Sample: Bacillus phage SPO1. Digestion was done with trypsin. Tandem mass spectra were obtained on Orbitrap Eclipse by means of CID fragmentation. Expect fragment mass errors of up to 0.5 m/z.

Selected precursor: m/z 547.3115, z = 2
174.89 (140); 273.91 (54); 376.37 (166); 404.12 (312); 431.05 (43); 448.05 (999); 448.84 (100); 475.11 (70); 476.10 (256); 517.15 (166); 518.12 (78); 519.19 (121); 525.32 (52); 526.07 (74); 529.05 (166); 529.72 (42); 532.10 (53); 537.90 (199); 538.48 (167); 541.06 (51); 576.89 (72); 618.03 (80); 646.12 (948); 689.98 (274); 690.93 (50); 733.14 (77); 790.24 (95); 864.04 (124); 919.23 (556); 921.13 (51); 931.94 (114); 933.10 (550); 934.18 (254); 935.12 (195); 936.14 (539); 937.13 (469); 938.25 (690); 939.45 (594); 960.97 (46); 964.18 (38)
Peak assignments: {"y1 +R": 174.89, "y4 +SGE": 448.05, "b1 +(tmtpro)-V": 404.12, "b2 +L": 517.15, "b3 +E": 646.12, "b4 +S": 733.14, "b5 +G": 790.24, "b6 +E": 919.23, "y4-NH3": 431.05, "precursor-H2O²⁺": 537.90, "b2+i": 518.12}
ID: (tmtpro)-VLESGER
Conf.: 99%
Modifications: a TMTpro tag on the N-terminus
Chemical formula: C40[13C]7H81N11[15N]2O16
Error: -1.4 ppm
Bonds covered: 6 of 6
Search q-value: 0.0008
Neutral mass: 1092.608 Da
Order not shown by the fragments: none